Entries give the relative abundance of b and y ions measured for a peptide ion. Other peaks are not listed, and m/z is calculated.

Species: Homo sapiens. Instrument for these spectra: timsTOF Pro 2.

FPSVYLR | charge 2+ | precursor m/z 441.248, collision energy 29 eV
332.1605 742 b3
451.2664 548 y3
550.3348 428 y4
637.3668 999 y5
734.4196 556 y6

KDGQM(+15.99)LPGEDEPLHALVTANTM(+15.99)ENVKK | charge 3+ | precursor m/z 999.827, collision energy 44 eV
244.1292 657 b2
544.2399 999 b10 2+
689.3287 280 b6
817.8776 691 b15 2+
843.4029 445 b8
956.0038 525 y17 2+
974.4777 794 b18 2+
1050.5248 491 y9
1151.5725 559 y10
1155.0757 794 y21 2+
1216.5150 588 b11
1250.6409 342 y11
1426.6519 400 b13

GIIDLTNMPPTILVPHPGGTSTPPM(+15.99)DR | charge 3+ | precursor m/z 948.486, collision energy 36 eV
683.3145 791 y13 2+
727.3985 603 b7
732.3345 427 y6
819.3665 458 y7
858.4390 364 b8
955.4918 723 b9
993.5093 859 y19 2+
1266.6763 187 b12
1280.6304 448 y24 2+
1337.1724 999 y25 2+